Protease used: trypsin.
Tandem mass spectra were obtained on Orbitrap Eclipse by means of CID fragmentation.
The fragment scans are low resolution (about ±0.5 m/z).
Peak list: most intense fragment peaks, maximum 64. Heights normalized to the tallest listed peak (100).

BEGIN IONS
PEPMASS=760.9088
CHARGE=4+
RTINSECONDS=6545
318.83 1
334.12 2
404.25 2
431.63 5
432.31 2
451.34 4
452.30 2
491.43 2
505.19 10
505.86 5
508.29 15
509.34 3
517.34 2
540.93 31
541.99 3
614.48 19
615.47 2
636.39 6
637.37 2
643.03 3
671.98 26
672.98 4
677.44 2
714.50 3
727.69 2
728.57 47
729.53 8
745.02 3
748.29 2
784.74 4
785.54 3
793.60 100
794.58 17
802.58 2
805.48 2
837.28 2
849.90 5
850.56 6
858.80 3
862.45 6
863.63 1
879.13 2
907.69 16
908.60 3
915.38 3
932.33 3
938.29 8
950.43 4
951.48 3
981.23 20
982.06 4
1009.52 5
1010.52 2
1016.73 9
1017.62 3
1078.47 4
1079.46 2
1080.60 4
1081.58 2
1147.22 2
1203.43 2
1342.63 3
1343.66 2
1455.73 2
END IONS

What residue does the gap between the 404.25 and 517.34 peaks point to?
The gap comes to 113.09. The residue that fits is leucine or isoleucine (L/I), residue mass 113.08.

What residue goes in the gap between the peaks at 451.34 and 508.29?
The gap is 56.95, which matches glycine (G), residue mass 57.02.

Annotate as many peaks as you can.
b1+ 404.25
y1+ 451.34
y1+ isotope 452.30
b6++ 505.19
y2+ 508.29
y2+ isotope 509.34
b2+ 517.34
b7++ 540.93
b8++ 614.48
y3+ 636.39
y3+ isotope 637.37
y9++ 643.03
b9++ 671.98
b3+ 677.44
b10++ 728.57
y11++ 745.02
y12++ 793.60
b4+ 805.48
y13++ 849.90
b13++ 879.13
y14++ 907.69
y15++ 981.23
b6+ 1009.52
b6+ isotope 1010.52
y16++ 1016.73
b7+ 1080.60
b7+ isotope 1081.58
b9+ 1342.63
b9+ isotope 1343.66
b10+ 1455.73

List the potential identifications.
- [TMTpro]-VLC[Carbamidomethyl]QGFAFDIPGFYDSGLLQGK[TMTpro] [99%]

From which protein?
Ribosyldihydronicotinamide dehydrogenase [quinone] (NQO2, P16083), residues 120 to 141.